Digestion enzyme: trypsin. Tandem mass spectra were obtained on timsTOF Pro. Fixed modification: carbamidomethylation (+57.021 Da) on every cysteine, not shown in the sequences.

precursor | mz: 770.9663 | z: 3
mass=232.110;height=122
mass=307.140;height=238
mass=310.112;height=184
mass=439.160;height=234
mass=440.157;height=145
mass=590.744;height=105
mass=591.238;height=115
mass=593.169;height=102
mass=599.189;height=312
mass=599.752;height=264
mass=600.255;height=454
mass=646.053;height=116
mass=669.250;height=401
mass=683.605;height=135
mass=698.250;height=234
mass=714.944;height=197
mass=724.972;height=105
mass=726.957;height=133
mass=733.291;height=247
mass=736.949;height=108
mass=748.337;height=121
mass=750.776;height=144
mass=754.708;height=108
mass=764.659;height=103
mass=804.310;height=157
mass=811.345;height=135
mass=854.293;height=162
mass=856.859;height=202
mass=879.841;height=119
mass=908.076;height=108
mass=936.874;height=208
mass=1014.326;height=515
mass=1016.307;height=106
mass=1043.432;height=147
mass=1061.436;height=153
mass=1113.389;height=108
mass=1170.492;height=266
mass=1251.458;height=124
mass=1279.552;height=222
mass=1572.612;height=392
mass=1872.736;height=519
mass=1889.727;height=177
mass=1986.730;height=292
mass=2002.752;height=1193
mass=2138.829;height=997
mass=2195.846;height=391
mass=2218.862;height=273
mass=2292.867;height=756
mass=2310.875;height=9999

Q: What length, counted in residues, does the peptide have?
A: 19 residues in total.

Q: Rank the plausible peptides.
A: {"DGHECVLYSHVCDGEMDCK": 0.99}

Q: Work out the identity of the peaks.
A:
- y(2), 307.140
- b(3), 310.112
- b(4), 439.160
- b(10)-H2O 2+, 590.744
- b(5), 599.189
- b(10) 2+, 599.752
- y(11) 2+, 669.250
- b(6), 698.250
- y(12) 2+, 750.776
- b(7), 811.345
- y(7), 854.293
- y(14) 2+, 856.859
- b(15) 2+, 879.841
- y(15) 2+, 936.874
- y(8), 1014.326
- b(9)-H2O, 1043.432
- b(9), 1061.436
- y(9), 1113.389
- b(11)-H2O, 1279.552
- b(13), 1572.612
- y(15), 1872.736
- b(16), 1889.727
- b(17)-H2O, 1986.730
- y(17), 2138.829
- y(18), 2195.846
- precursor, 2310.875

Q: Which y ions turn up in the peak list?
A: y2, y7, y8, y9, y11, y12, y14, y15, y17 and y18.